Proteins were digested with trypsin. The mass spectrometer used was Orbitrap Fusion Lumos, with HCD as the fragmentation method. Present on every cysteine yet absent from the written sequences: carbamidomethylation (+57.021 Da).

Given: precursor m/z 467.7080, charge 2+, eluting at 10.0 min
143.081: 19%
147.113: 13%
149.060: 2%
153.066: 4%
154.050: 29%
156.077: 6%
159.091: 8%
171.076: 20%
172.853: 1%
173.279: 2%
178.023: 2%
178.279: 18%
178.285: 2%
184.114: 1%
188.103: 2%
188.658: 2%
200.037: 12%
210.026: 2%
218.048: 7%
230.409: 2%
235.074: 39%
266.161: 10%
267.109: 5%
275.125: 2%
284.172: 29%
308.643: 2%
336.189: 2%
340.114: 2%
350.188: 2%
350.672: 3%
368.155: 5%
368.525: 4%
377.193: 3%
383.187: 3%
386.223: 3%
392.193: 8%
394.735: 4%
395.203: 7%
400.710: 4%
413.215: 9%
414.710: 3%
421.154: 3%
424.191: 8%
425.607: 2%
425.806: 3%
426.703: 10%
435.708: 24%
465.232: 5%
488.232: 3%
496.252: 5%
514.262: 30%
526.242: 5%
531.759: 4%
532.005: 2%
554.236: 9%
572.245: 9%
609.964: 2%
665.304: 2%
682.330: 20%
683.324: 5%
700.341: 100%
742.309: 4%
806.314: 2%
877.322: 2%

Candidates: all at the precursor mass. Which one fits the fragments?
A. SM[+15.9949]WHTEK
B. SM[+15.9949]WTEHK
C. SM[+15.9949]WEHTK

B
Counting the matched b and y ions gives 7 for A, 9 for B and 7 for C.

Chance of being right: 0.99
Peaks accounted for: 147.113 is y1, 159.091 is imm(W), 171.076 is b2-CH4SO, 235.074 is b2, 266.161 is y2-H2O, 267.109 is int(EH), 284.172 is y2, 350.672 is y5 2+, 368.155 is int(TEH), 392.193 is y6-CH4SO 2+, 395.203 is y3-H2O, 413.215 is y3, 421.154 is b3, 424.191 is y6 2+, 435.708 is parent-CH4SO 2+, 496.252 is y4-H2O, 514.262 is y4, 554.236 is int(WTEH), 682.330 is y5-H2O, 700.341 is y5